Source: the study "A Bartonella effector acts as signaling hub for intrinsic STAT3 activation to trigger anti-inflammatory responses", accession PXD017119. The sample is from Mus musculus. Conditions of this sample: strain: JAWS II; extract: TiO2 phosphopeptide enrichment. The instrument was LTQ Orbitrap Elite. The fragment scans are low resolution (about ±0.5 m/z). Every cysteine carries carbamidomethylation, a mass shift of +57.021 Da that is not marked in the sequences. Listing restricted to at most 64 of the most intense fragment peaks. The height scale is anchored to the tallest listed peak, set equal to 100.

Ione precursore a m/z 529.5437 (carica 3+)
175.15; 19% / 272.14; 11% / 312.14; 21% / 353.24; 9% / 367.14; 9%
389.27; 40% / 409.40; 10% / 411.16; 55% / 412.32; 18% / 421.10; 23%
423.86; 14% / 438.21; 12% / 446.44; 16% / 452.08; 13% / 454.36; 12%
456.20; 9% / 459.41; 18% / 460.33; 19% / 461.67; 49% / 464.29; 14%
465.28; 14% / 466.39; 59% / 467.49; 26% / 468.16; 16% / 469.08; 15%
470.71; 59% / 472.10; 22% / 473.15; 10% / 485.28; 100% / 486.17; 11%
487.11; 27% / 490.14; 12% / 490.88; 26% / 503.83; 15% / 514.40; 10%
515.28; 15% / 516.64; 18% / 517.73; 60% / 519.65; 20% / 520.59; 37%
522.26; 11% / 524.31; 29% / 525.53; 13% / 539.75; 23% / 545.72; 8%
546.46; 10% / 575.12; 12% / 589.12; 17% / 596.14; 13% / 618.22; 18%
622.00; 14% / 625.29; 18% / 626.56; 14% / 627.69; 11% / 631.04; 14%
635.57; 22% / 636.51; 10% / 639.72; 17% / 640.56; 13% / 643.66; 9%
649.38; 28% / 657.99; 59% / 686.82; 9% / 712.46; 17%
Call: KGS(+79.97)ESAHHYAS(+79.97)PR
Confidence: high, 95%
Formula: C60H93N21O26P2
Calculated monoisotopic mass: 1585.6076 Da
Observed mass: 1585.609 Da
Annotated peaks: 175.15 (y1), 272.14 (y2), 353.24 (b3), 389.27 (b7++), 657.99 (b12-H3PO4++ or b11++)